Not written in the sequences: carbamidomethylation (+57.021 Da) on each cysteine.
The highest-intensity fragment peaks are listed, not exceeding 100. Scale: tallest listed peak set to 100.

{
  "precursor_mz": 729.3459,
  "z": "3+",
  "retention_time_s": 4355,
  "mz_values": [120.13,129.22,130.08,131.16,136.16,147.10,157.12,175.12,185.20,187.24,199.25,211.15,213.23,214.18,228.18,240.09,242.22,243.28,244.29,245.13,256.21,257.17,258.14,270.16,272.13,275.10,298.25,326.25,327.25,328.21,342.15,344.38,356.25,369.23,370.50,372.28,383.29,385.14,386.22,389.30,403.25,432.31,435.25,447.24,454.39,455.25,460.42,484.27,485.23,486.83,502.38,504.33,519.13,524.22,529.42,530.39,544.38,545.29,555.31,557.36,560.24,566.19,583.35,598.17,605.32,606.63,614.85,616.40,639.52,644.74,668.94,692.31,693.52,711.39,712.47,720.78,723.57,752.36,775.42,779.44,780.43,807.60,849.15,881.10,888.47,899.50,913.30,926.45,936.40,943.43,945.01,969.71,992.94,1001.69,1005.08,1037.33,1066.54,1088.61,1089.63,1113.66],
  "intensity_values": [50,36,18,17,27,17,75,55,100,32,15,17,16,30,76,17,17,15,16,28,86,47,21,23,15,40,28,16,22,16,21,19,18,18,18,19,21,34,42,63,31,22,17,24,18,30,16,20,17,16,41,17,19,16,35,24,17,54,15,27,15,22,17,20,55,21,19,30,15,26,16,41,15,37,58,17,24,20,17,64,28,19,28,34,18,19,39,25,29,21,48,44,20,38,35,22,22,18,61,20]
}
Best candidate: LALQFRPDN[Deamidated]GFM[Oxidation]SSTDVDR
Conf.: probable, 90%
Other possibilities: none found
Elemental formula: C93H144N26O33S; Calculated monoisotopic mass: 2185.0110 Da; Precursor error: +2.2 ppm; Intensity explained: 31%; Backbone bonds with an ion: 12 of 18; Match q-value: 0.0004; Protein's organism: Salmonella phage; Measured neutral mass: 2185.016 Da; Stretches of unproven order: L1-A2, R6-G10, V17-D18
Fragment assignments: {"immonium F": 120.13, "y1-H2O or a2": 157.12, "y1": 175.12, "b2": 185.20, "b3": 298.25, "y3-NH3": 372.28, "y3": 389.30, "y4": 504.33, "y5": 605.32, "y6": 692.31, "b6-NH3": 712.47, "precursor-H2O+++": 723.57, "y7": 779.44, "y7 13C": 780.43, "y14++": 807.60, "y15++": 881.10, "b16++": 899.50, "y8": 926.45, "y16++": 945.01, "y17++": 1001.69, "b10": 1113.66}

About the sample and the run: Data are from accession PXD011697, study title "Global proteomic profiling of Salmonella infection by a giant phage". The sample was taken from Salmonella phage SPN3US. The digestion used trypsin. Mass spectrometer used: Orbitrap Fusion Lumos. Low-resolution MS/MS; allow 0.5 m/z on fragment masses.